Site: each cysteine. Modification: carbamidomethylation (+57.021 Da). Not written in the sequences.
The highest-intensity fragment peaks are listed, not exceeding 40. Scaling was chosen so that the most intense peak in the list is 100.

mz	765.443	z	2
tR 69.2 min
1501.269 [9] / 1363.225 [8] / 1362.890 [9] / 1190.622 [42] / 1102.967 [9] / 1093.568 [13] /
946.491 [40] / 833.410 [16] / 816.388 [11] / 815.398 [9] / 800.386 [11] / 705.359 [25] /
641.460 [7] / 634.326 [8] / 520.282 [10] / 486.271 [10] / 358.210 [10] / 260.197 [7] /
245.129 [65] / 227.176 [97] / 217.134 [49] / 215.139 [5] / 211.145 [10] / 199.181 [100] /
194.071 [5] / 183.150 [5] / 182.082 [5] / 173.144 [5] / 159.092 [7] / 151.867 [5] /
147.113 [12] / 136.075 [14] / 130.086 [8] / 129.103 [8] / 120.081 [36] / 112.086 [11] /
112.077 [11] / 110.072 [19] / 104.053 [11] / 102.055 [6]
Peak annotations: 147.113 y1, 260.197 y2, 520.282 y4, 634.326 y5, 705.359 y6, 833.410 y7, 946.491 y8, 1093.568 y9, 1190.622 y10, 227.176 b2, 129.103 y1-18, 130.086 y1-17, 815.398 y7-18, 816.388 y7-17, 199.181 a2, 183.150 int LP-28, 211.145 int LP, 217.134 int PF-28, 245.129 int PF, 358.210 int LPF, 486.271 int PFIQ, 102.055 Imm-E, 104.053 Imm-M, 120.081 Imm-F
Likeliest peptide: LLLPFIQANEMLK
Certainty: 0.99
Elemental formula: C72H120N16O18S; Calculated mass: 1528.8687 Da; Intensity explained: 81%; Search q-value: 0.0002; Neutral mass: 1528.871 Da; Order not shown by the fragments: E10-M11

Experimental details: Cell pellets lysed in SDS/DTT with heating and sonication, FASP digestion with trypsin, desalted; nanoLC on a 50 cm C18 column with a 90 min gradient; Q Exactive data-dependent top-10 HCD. Sample conditions: organism: Treponema pedis; material: cell pellet. The protease used was trypsin. Data acquired on Q Exactive.